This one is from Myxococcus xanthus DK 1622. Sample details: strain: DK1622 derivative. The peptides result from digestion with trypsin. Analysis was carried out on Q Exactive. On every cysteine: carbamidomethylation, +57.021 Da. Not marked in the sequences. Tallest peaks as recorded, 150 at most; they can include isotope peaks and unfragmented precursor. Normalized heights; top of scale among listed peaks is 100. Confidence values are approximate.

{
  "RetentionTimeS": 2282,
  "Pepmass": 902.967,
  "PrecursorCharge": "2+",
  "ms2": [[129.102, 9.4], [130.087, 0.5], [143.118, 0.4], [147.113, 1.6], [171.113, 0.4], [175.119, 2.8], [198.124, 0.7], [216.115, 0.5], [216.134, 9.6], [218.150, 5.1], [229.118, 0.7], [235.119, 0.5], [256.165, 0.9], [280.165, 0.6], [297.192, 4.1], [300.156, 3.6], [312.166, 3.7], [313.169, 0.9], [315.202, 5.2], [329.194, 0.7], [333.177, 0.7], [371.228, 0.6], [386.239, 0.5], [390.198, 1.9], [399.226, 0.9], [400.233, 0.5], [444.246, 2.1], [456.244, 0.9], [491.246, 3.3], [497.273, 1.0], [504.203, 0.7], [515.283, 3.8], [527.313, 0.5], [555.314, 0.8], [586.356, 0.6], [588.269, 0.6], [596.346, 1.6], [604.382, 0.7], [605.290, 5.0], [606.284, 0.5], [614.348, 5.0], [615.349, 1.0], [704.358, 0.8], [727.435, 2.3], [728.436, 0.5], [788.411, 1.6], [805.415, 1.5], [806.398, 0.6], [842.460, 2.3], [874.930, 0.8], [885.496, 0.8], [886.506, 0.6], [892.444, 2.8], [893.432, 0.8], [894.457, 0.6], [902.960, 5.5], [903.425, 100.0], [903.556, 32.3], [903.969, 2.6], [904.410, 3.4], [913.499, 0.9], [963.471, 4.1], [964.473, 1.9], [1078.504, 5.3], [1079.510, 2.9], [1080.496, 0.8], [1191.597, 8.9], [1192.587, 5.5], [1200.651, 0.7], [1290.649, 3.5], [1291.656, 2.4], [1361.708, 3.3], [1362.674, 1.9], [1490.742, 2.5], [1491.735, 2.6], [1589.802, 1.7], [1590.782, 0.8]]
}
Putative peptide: SKVEAVLDASTVNTGN(deam)AK, probability 99%
PTMs: deamidation on N16 | Chemical formula: C75H129N21O30 | Bond coverage: 16 of 17 | Species: Myxococcus xanthus | Residues the ladder does not order: S1-K2
Peaks accounted for: 129.10 y1-H2O, 130.09 y1-NH3, 143.12 AV-CO internal, 147.11 y1, 171.11 AV internal, 198.12 b2-H2O, 216.13 b2, 218.15 y2, 229.12 VE internal, 297.19 b3-H2O, 300.16 VEA internal, 315.20 b3, 333.18 y3, 390.20 y4, 399.23 VEAV internal, 444.25 b4, 491.25 y5, 497.27 b5-H2O, 515.28 b5, 586.36 a6, 588.27 y6-NH3, 596.35 b6-H2O, 605.29 y6, 614.35 b6, 615.35 b6 isotope, 704.36 y7, 727.44 b7, 728.44 b7 isotope, 805.42 y8, 842.46 b8, 892.44 y9, 894.46 precursor-NH3²⁺, 913.50 b9, 963.47 y10, 964.47 y10 isotope, 1078.50 y11, 1079.51 y11 isotope, 1191.60 y12, 1200.65 b12, 1290.65 y13, 1291.66 y13 isotope, 1490.74 y15, 1491.74 y15 isotope, 1589.80 y16